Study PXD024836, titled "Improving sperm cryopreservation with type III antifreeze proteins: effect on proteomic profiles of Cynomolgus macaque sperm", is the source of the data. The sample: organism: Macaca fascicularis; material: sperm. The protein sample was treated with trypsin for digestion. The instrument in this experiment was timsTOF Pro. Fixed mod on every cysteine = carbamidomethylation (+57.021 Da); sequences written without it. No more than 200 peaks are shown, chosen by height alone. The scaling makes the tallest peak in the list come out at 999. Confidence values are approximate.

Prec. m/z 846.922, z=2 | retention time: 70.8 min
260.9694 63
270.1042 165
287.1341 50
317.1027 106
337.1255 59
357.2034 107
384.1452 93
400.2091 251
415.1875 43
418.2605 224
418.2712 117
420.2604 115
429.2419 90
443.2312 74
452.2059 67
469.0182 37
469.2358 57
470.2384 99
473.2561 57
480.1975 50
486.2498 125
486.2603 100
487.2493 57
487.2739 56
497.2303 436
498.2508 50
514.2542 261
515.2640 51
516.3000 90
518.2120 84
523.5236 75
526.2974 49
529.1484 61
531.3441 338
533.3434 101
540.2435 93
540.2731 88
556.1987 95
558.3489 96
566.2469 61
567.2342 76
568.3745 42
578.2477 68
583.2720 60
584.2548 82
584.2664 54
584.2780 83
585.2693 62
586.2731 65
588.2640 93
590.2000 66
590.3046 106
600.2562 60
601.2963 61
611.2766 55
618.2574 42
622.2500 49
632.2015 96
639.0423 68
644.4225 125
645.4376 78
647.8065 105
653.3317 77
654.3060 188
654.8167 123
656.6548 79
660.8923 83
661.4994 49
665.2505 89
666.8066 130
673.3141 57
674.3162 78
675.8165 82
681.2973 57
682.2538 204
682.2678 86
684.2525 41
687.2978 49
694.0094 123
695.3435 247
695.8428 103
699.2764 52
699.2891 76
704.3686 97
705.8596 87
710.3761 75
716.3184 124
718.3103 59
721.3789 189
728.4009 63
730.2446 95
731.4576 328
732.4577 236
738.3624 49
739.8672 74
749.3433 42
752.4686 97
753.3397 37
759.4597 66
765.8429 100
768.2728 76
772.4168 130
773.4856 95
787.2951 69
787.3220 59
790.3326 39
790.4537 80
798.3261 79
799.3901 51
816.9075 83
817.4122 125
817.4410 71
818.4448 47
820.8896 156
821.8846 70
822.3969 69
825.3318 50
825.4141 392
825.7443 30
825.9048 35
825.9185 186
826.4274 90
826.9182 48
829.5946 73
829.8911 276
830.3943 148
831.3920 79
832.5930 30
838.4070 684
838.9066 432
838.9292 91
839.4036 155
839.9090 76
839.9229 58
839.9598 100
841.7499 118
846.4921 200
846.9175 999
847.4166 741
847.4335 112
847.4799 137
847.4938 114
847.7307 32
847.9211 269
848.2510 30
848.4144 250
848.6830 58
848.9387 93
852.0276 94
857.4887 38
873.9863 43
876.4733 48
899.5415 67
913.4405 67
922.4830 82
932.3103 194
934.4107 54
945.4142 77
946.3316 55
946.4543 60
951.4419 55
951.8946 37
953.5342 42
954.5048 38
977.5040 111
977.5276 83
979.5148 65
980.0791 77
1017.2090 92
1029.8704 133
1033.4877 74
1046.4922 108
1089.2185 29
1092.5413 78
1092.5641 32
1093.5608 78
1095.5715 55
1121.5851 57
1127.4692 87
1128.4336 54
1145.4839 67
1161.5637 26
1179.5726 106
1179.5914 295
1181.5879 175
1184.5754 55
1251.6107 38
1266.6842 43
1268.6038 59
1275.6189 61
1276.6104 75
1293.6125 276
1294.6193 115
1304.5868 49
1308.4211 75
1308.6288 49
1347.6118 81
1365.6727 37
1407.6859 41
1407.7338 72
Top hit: K[Carbamyl]DLNSDMDSILASLK
Confidence in the match: 90%
Calculated monoisotopic mass: 1691.8400 Da
Explained intensity: 35%
Stretches of unproven order: K1-D2, M7-D8, A12-K15
Annotated peaks: 270.1042 b2-NH3, 287.1341 b2, 400.2091 b3, 418.2712 y4, 486.2603 a4, 497.2303 b4-NH3, 514.2542 b4, 531.3441 y5, 583.2720 b5-H2O, 584.2780 b5-NH3, 590.3046 y11^2, 601.2963 b5, 644.4225 y6, 695.3435 y13-NH3^2, 695.8428 y13-NH3^2 isotope, 699.2891 b6-NH3, 716.3184 b6, 731.4576 y7, 732.4577 y7 isotope, 838.4070 parent-NH3^2, 838.9066 parent-NH3^2 isotope, 839.4036 parent-NH3^2 2nd isotope, 839.9090 parent-NH3^2 3rd isotope, 846.9175 parent^2, 847.4166 parent^2 isotope, 977.5276 y9, 1092.5413 y10, 1145.4839 b10-NH3, 1161.5637 y11-H2O, 1179.5914 y11, 1275.6189 y12-H2O, 1276.6104 y12-NH3, 1293.6125 y12, 1294.6193 y12 isotope